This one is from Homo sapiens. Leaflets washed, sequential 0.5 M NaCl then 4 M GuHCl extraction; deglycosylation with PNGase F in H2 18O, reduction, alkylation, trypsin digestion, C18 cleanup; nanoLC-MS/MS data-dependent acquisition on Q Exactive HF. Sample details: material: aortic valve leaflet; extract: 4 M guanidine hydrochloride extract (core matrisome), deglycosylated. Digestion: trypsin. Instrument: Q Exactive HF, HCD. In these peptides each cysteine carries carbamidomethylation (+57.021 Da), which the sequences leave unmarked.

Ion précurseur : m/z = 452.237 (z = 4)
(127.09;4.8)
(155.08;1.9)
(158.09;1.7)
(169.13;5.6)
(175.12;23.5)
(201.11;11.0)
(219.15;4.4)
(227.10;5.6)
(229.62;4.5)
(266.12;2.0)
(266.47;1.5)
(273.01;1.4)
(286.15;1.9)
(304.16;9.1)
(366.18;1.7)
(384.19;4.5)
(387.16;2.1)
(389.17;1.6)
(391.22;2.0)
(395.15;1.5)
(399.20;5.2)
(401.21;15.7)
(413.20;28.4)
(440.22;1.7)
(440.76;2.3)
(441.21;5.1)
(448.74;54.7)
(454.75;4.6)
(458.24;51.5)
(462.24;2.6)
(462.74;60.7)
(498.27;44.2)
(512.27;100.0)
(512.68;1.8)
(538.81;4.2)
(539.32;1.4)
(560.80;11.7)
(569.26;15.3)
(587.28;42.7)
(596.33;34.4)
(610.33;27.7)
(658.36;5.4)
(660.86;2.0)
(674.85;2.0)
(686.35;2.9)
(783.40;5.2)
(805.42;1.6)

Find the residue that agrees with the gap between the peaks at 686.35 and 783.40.
The interval measures 97.05 and matches proline (P), residue mass 97.05.

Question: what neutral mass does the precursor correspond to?
It comes to 1804.919 Da, via (m/z − 1.00728) × 4.

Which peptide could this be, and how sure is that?
DRDGRPQVVPVEGPER
Confidence in the match: 99%

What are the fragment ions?
internal-GP-CO 127.09, internal-GP 155.08, y1-NH3 158.09, y1 175.12, y3^2 201.11, internal-PE 227.10, y4^2 229.62, y2-H2O 286.15, y2 304.16, y3-NH3 384.19, b3 387.16, y3 401.21, b7^2 413.20, y4-H2O 440.22, y4-NH3 441.21, y4 458.24, b8^2 462.74, b9^2 512.27, b10^2 560.80, y5-H2O 569.26, y5 587.28, b11^2 610.33, b12^2 674.85, y6 686.35, y7 783.40

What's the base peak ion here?
The ion b9^2 gives the peak at m/z 512.27; it corresponds to the first 9 residues (DRDGRPQVV), charge 2+.